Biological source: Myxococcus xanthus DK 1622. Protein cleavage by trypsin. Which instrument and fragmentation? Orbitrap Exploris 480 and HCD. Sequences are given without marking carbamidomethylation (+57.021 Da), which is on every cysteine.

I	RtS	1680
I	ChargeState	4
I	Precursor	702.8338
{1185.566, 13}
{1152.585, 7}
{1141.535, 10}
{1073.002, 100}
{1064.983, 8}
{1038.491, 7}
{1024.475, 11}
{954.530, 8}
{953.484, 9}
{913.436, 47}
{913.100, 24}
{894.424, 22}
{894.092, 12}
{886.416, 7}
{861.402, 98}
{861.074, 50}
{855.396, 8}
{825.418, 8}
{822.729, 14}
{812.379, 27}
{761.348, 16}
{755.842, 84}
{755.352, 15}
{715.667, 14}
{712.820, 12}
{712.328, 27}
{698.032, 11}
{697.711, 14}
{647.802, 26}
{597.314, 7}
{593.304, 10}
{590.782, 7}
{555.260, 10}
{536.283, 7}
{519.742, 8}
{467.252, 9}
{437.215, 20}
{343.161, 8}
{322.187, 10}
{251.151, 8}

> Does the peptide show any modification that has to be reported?
No.

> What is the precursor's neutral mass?
2807.306 Da = 4 × (m/z − 1.00728).

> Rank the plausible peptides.
AGVDAIHPGYGFLSENAAFAEACERR - 0.99

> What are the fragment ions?
int IH at 251.151, int AIH at 322.187, b4 at 343.161, int DAIH at 437.215, y8 2+ at 519.742, y9 2+ at 555.260, y10 2+ at 590.782, y11 2+ at 647.802, y12 2+ at 712.328, y19 3+ at 715.667, y13 2+ at 755.842, y20 3+ at 761.348, y14 2+ at 812.379, y22 3+ at 822.729, y23 3+ at 861.074, y23 3+ iso1 at 861.402, y24 3+ at 894.092, y24 3+ iso1 at 894.424, y25 3+ at 913.100, y25 3+ iso1 at 913.436, y18 2+ at 1024.475, b11 at 1038.491, y19 2+ at 1073.002, y20 2+ at 1141.535, b12 at 1185.566

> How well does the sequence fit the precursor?
We calculate m/z 702.8344, so the error is -0.9 ppm.

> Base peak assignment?
mz=1073.002; ion=y19 2+; description=the last 19 residues (PGYGFLSENAAFAEACERR), charge 2+

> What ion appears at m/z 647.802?
m/z 647.802 corresponds to y11 2+, i.e. the last 11 residues (NAAFAEACERR), charge 2+.